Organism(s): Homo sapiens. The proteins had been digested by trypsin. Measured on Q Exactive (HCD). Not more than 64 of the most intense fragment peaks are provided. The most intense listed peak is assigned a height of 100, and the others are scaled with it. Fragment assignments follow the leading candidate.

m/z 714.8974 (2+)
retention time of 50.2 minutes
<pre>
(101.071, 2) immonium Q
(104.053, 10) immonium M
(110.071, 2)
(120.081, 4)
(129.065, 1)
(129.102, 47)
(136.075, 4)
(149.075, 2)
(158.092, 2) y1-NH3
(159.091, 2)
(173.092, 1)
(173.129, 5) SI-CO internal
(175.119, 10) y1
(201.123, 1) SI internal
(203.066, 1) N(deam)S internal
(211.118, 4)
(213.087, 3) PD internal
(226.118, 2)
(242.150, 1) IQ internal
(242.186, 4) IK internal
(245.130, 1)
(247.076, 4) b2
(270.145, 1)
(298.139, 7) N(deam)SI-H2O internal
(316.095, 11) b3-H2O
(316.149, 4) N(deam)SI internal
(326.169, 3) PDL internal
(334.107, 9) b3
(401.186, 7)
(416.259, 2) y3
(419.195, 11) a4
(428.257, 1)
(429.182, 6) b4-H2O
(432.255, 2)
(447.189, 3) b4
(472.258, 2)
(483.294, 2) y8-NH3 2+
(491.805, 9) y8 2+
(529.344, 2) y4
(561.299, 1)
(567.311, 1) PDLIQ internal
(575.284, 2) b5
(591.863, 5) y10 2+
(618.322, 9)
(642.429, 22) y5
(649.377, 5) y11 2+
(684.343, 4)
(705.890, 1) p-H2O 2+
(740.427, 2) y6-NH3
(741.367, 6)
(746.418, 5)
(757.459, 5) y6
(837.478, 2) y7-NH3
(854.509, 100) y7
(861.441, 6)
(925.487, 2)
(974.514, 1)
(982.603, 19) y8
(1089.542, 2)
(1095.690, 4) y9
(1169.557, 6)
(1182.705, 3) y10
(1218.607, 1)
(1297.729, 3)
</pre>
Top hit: MN(deam)SIKPDLIQLR
Certainty: 99%
Modifications: deamidation on N2; Molecular formula: C62H109N17O19S; Theoretical neutral mass: 1427.7806 Da; Precursor error: -0.3 ppm; Explained intensity: 68%; Cleavages seen: 10 of 11; Order taken from the database: Q10-L11